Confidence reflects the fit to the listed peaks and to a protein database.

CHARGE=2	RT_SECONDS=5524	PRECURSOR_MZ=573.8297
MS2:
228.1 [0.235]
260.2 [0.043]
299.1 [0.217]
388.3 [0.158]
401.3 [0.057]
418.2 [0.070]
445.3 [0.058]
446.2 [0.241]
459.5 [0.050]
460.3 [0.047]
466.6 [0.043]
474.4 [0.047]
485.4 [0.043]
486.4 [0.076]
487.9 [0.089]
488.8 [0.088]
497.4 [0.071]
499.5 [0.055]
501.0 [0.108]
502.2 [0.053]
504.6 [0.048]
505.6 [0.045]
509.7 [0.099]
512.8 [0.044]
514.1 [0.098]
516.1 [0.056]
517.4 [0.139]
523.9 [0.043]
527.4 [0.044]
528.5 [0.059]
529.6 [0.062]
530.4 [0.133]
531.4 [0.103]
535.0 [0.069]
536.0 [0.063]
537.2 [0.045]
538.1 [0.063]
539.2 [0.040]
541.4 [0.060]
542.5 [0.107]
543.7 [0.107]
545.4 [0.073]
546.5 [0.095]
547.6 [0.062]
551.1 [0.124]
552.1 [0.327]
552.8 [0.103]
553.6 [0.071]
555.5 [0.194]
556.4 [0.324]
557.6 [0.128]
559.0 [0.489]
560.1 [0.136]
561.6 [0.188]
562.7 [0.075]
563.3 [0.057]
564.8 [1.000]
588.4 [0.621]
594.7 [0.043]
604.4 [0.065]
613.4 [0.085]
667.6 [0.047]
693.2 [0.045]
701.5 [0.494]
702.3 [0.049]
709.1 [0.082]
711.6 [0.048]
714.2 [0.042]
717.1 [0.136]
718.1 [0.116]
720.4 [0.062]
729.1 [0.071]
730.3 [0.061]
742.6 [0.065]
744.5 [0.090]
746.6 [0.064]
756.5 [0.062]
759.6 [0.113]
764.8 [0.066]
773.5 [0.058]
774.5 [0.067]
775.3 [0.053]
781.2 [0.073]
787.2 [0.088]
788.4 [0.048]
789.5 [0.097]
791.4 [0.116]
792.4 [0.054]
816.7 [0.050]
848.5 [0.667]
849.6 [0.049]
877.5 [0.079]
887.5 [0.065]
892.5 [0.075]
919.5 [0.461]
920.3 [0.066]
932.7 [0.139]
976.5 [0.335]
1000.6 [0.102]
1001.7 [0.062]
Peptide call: [Carbamidomethyl]-LGAFIAEGALK (80%)
Peak assignments:
- 228.1: b2
- 260.2: y2
- 299.1: b3
- 388.3: y4
- 418.2: a4
- 446.2: b4
- 517.4: y5
- 541.4: b5-H2O
- 564.8: p-H2O^2+
- 588.4: y6
- 701.5: y7
- 702.3: y7 M+1
- 848.5: y8
- 849.6: y8 M+1
- 887.5: b9
- 919.5: y9
- 976.5: y10
- 1000.6: b10
- 1001.7: b10 M+1

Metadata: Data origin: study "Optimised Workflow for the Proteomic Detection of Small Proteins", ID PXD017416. The biological material was derived from Bacillus subtilis subsp. subtilis str. 168. Digestion enzyme: trypsin. The method of fragmentation was CID. Low-resolution MS/MS; allow 0.5 m/z on fragment masses.